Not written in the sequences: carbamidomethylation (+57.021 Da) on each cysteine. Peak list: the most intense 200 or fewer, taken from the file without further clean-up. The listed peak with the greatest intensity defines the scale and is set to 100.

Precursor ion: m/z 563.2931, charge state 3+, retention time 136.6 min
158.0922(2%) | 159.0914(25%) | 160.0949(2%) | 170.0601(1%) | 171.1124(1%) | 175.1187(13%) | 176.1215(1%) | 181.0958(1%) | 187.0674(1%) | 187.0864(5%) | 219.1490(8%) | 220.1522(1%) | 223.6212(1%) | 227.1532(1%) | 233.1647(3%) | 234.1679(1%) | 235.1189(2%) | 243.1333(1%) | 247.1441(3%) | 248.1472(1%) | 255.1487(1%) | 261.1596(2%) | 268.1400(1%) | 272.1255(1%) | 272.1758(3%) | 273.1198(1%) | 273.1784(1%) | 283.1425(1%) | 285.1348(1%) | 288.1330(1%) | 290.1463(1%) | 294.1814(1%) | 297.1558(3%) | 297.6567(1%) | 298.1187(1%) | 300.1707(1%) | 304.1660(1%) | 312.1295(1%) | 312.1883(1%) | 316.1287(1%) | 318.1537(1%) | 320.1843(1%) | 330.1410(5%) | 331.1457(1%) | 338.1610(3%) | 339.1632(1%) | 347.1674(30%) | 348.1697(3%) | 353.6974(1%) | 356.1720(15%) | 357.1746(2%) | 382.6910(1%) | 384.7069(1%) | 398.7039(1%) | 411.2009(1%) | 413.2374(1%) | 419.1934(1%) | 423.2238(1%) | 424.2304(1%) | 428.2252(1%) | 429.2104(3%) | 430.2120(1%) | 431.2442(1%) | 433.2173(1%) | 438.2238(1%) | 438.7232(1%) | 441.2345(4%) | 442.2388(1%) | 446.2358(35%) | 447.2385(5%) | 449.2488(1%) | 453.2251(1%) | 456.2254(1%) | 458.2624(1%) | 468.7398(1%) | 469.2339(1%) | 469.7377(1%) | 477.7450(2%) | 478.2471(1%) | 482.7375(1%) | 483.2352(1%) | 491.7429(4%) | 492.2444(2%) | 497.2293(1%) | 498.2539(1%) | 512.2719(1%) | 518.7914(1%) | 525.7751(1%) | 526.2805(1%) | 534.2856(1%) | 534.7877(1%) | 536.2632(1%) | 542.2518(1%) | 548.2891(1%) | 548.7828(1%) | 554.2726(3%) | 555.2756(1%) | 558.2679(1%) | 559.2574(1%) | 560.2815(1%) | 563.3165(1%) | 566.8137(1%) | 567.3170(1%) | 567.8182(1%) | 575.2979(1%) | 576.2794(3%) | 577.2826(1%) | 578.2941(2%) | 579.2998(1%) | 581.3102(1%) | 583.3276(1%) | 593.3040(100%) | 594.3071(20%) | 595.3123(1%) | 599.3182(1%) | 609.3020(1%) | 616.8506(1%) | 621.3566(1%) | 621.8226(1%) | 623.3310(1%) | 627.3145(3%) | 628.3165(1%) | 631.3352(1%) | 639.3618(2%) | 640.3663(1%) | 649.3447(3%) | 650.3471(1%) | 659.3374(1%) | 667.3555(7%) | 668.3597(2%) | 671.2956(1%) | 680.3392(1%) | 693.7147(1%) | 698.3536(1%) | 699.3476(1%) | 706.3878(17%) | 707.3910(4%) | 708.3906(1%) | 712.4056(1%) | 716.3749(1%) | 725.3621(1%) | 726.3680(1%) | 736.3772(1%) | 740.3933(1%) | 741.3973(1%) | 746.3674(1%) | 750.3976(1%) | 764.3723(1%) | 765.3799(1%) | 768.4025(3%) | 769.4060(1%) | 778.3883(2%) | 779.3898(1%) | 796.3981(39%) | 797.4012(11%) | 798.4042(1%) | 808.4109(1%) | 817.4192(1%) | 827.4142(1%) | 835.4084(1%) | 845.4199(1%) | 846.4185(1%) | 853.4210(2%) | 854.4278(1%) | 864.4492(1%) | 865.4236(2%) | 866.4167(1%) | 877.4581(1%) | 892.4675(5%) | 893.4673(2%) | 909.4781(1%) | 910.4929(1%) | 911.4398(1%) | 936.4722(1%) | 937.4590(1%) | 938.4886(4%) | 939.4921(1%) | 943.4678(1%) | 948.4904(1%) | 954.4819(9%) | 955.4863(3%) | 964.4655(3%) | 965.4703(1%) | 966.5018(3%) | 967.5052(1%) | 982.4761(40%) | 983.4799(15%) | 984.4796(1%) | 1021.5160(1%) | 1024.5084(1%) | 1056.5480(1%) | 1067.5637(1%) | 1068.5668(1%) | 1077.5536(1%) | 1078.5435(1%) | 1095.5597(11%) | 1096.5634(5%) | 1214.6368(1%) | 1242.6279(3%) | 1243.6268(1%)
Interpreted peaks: 158.0922: y1-17; 159.0914: imm(W); 160.0949: imm(W)+i; 175.1187: y1; 176.1215: y1+i; 219.1490: internal-FV-28; 220.1522: internal-FV-28+i; 223.6212: y4(2+); 233.1647: internal-IF-28; 234.1679: internal-IF-28+i; 235.1189: internal-HP; 243.1333: internal-LE; 247.1441: internal-FV; 248.1472: internal-FV+i; 261.1596: internal-IF; 272.1255: internal-VGD; 272.1758: internal-WI-28; 273.1198: y2-17; 273.1784: internal-WI-28+i; 285.1348: internal-FH; 288.1330: internal-EW-28; 290.1463: y2; 297.1558: y5(2+); 297.6567: y5(2+)+i; 298.1187: internal-EW-18; 300.1707: internal-WI; 304.1660: internal-FVG; 316.1287: internal-EW; 330.1410: y3-17; 331.1457: y3-17+i; 338.1610: b3-18; 339.1632: b3-18+i; 347.1674: y3; 348.1697: y3+i; 353.6974: y6(2+); 356.1720: b3; 357.1746: b3+i; 398.7039: b7(2+); 419.1934: internal-FVGD; 428.2252: y4-18; 429.2104: y4-17; 430.2120: y4-17+i; 438.2238: y7-17(2+); 438.7232: y7-17(2+)+i; 441.2345: internal-PTLE; 442.2388: internal-PTLE+i; 446.2358: y4; 447.2385: internal-WIF; 449.2488: internal-HPTL; 453.2251: b4; 482.7375: b8-18(2+); 483.2352: internal-FHPT; 491.7429: b8(2+); 492.2444: b8(2+)+i; 526.2805: a5; 536.2632: b5-18; 548.2891: b9(2+); 554.2726: b5; 555.2756: b5+i; 575.2979: y5-18; 576.2794: y5-17; 577.2826: y5-17+i; 593.3040: y5; 594.3071: y5+i; 595.3123: y5+2i; 621.8226: b10(2+); 627.3145: internal-PTLEW; 628.3165: internal-PTLEW+i; 639.3618: a6; 640.3663: a6+i; 649.3447: b6-18; 650.3471: b6-18+i; 667.3555: b6; 668.3597: b6+i; 706.3878: y6; 707.3910: y6+i; 708.3906: y6+2i; 740.3933: internal-PTLEWI; 741.3973: internal-PTLEWI+i; 768.4025: a7; 769.4060: a7+i; 778.3883: b7-18; 779.3898: b7-18+i; 796.3981: b7; 797.4012: b7+i; 798.4042: b7+2i; 892.4675: y7; 893.4673: y7+i; 954.4819: a8; 955.4863: a8+i; 964.4655: b8-18; 965.4703: b8-18+i; 982.4761: b8; 983.4799: b8+i; 984.4796: b8+2i; 1021.5160: y8; 1067.5637: a9; 1068.5668: a9+i; 1077.5536: b9-18; 1095.5597: b9; 1096.5634: b9+i; 1214.6368: a10; 1242.6279: b10; 1243.6268: b10+i
Candidate peptides:
#1 AFHPTLEWIFVGDR (confidence 0.99)
Modified residues: none; Chemical formula: C81H114N20O20; Calculated monoisotopic mass: 1686.8518 Da; Cleavages seen: 11 of 13; Termini: one end was not made by the enzyme

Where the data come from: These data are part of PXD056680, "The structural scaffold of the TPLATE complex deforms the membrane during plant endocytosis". In terms of species, the sample is from Arabidopsis thaliana. Purified TPLATE complex crosslinked with DSSO in solution, reduced, alkylated, Trypsin/LysC digested; nanoLC on 50 cm μPAC C18 column, Orbitrap Fusion Lumos data-dependent acquisition with stepped HCD. The proteins underwent trypsin digestion.